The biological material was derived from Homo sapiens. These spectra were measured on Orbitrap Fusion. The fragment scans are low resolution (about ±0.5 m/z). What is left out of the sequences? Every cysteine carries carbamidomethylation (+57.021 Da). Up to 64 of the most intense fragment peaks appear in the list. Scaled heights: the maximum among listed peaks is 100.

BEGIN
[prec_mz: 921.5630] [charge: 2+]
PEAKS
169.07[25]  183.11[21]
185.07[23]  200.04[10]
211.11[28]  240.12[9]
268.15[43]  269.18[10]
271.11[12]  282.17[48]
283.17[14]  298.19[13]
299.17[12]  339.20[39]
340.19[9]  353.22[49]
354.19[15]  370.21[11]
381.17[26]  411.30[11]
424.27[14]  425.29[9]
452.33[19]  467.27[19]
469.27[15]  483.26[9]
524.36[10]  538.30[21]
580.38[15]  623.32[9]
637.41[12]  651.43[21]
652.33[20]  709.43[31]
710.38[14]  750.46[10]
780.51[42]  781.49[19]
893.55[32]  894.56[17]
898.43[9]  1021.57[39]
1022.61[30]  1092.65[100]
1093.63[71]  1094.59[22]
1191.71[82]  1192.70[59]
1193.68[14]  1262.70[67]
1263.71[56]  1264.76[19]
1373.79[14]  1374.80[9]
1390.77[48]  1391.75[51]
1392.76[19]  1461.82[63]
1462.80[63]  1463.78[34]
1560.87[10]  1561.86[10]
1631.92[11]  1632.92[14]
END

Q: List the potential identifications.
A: LPAVAQAVAQLAGQLLIR[+10.0083] [very high, 99%]

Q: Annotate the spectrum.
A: 185.07 (y1); 298.19 (y2); 411.30 (y3); 524.36 (y4); 709.43 (y6); 780.51 (y7); 893.55 (y8); 1021.57 (y9); 1092.65 (y10); 1191.71 (y11); 1262.70 (y12); 1390.77 (y13); 1461.82 (y14); 1560.87 (y15); 1631.92 (y16); 211.11 (b2); 282.17 (b3); 381.17 (b4); 452.33 (b5); 580.38 (b6); 651.43 (b7); 750.46 (b8); 1373.79 (y13-NH3); 183.11 (a2); 353.22 (a4); 424.27 (a5); 623.32 (a7); 710.38 (y6+i); 781.49 (y7+i); 894.56 (y8+i); 1022.61 (y9+i); 1093.63 (y10+i); 1192.70 (y11+i); 1263.71 (y12+i); 1374.80 (y13-NH3+i); 1391.75 (y13+i); 1462.80 (y14+i); 1561.86 (y15+i)

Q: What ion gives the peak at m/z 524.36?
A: m/z 524.36 represents y4, namely the last 4 residues (LLIR), charge 1+.

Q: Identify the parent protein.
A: Transferrin receptor protein 2 (TFR2, Q9UP52), residues 615 to 632.